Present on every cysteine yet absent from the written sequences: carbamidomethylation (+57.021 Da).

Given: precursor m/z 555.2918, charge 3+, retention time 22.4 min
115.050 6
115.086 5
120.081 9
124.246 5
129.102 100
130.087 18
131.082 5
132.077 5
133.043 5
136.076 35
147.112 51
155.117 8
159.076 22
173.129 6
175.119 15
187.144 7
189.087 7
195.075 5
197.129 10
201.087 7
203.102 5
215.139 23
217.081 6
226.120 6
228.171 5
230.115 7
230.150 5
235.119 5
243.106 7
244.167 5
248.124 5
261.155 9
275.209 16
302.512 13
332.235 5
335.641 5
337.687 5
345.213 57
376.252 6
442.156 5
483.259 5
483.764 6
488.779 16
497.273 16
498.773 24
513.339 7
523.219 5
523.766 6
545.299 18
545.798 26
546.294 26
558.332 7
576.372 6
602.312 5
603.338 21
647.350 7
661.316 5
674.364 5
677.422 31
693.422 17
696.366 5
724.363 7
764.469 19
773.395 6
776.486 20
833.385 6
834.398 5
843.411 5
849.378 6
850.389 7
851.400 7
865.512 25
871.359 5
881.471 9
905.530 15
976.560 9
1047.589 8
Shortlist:
#1 TGNGEGTAAEVTTVTKK	good, 90%
Mods: none
Calculated mass: 1662.8424 Da
Precursor error: +6.7 ppm
Matched intensity: 39%
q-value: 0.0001
Order taken from the database: T1-G2, G4-E5, G6-T7, T13-V14
Ions assigned: 129.102: y1-18; 130.087: y1-17; 131.082: a2; 147.112: y1; 159.076: b2; 230.115: int. GTA; 275.209: y2; 376.252: y3; 442.156: b5-17; 488.779: y9(2+); 576.372: y5; 603.338: y12(2+); 677.422: y6; 696.366: y14(2+); 773.395: y16-17(2+); 776.486: y7; 871.359: b10-17; 905.530: y8; 976.560: y9; 1047.589: y10

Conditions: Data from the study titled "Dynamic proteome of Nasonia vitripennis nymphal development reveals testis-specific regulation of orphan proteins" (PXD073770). organism=Nasonia vitripennis. Digestion enzyme: trypsin. Spectra were acquired on Q Exactive HF.